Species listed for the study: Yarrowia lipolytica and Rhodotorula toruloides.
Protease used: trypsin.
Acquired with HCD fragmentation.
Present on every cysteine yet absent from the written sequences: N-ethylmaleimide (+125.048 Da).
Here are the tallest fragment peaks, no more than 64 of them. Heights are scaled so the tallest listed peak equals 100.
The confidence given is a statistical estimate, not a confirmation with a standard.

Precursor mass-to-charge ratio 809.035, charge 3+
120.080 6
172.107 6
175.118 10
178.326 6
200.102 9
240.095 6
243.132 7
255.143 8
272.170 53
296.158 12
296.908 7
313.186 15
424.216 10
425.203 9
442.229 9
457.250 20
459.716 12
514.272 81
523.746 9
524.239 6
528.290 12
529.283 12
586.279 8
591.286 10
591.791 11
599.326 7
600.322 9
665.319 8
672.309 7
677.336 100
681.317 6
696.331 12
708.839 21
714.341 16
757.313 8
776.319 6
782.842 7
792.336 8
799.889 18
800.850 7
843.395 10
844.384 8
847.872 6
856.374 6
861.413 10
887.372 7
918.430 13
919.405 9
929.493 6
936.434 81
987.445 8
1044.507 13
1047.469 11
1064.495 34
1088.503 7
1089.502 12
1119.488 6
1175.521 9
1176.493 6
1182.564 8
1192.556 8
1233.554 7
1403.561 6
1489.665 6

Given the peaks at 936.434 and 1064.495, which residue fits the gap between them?
Taking the difference yields 128.061, in agreement with glutamine (Q), residue mass 128.059.

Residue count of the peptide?
Length: 23 residues.

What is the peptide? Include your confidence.
* QALESGQFGSGGNQQQMYGGQPR (99%)

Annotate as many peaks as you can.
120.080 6 imm F
172.107 6 a2
175.118 10 y1
178.326 6 ?
200.102 9 b2
240.095 6 ?
243.132 7 int(LE)
255.143 8 y2-NH3
272.170 53 y2
296.158 12 b3-NH3
296.908 7 ?
313.186 15 b3
424.216 10 b4-H2O
425.203 9 b4-NH3
442.229 9 b4
457.250 20 y4
459.716 12 ?
514.272 81 y5
523.746 9 ?
524.239 6 y9-NH3^2
528.290 12 ?
529.283 12 ?
586.279 8 b6
591.286 10 ?
591.791 11 ?
599.326 7 ?
600.322 9 ?
665.319 8 ?
672.309 7 ?
677.336 100 y6
681.317 6 ?
696.331 12 b7-H2O
708.839 21 ?
714.341 16 b7
757.313 8 ?
776.319 6 ?
782.842 7 y15^2
792.336 8 ?
799.889 18 ?
800.850 7 ?
843.395 10 b8-H2O
844.384 8 b8-NH3
847.872 6 y16-NH3^2
856.374 6 y16^2
861.413 10 b8
887.372 7 ?
918.430 13 b9
919.405 9 y8-NH3
929.493 6 ?
936.434 81 y8
987.445 8 b10-H2O
1044.507 13 ?
1047.469 11 y9-NH3
1064.495 34 y9
1088.503 7 ?
1089.502 12 ?
1119.488 6 b12
1175.521 9 y10-NH3
1176.493 6 ?
1182.564 8 ?
1192.556 8 y10
1233.554 7 b13
1403.561 6 ?
1489.665 6 b15

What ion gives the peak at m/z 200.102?
The annotation at m/z 200.102 is b2, which stands for the first 2 residues (QA), charge 1+.

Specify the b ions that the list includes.
b2, b3, b4, b6, b7, b8, b9, b12, b13 and b15.

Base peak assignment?
The m/z 677.336 peak is y6, meaning the last 6 residues (YGGQPR), charge 1+.

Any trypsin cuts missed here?
Count: 0.